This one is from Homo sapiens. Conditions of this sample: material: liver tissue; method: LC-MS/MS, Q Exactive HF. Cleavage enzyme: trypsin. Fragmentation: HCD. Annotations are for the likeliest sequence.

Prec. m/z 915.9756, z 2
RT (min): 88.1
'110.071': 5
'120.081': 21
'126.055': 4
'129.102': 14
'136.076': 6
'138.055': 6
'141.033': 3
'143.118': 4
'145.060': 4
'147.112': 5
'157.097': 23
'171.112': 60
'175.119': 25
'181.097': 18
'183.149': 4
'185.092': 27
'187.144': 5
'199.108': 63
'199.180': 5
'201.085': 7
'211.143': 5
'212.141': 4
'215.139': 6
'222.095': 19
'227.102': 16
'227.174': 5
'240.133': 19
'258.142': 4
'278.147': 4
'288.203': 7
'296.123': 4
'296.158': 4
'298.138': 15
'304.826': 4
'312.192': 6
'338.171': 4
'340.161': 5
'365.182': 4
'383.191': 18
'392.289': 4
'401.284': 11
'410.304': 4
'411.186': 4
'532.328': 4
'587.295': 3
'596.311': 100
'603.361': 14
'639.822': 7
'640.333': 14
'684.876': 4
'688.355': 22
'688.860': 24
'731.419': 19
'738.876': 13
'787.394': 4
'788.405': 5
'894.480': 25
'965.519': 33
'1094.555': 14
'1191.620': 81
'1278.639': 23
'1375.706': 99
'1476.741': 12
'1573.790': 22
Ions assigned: 175.119 (y1), 288.203 (y2), 401.284 (y3), 532.328 (y4), 603.361 (y5), 731.419 (y6), 894.480 (y7), 965.519 (y8), 1094.555 (y9), 1191.620 (y10), 596.311 (y10^2), 1278.639 (y11), 639.822 (y11^2), 1375.706 (y12), 688.355 (y12^2), 1476.741 (y13), 738.876 (y13^2), 1573.790 (y14), 787.394 (y14^2), 145.060 (b1), 258.142 (b2), 640.333 (b6), 587.295 (y10-H2O^2), 240.133 (b2-H2O), 157.097 (internal PS-CO), 171.112 (internal PT-CO), 181.097 (internal PT-H2O), 183.149 (internal LP-CO), 185.092 (internal PS), 199.108 (internal PT), 199.180 (internal LL-CO), 201.085 (internal EA), 211.143 (internal LP), 227.102 (internal PE), 227.174 (internal LL), 278.147 (internal PTP-H2O), 296.158 (internal PTP), 298.138 (internal PEA), 312.192 (internal LPT), 383.191 (internal PTPS), 411.186 (internal PSPE), 136.076 (imm. Y), 688.860 (y12^2 iso1)
Suggested sequence: [+43.0058]-TLPTPSPEAYQAMLLR
How sure: very strong, 99%
Modifications: carbamylation on the N-terminus | Error: +1.1 ppm | Share of listed intensity explained: 87% | Residues whose order the peaks leave open: none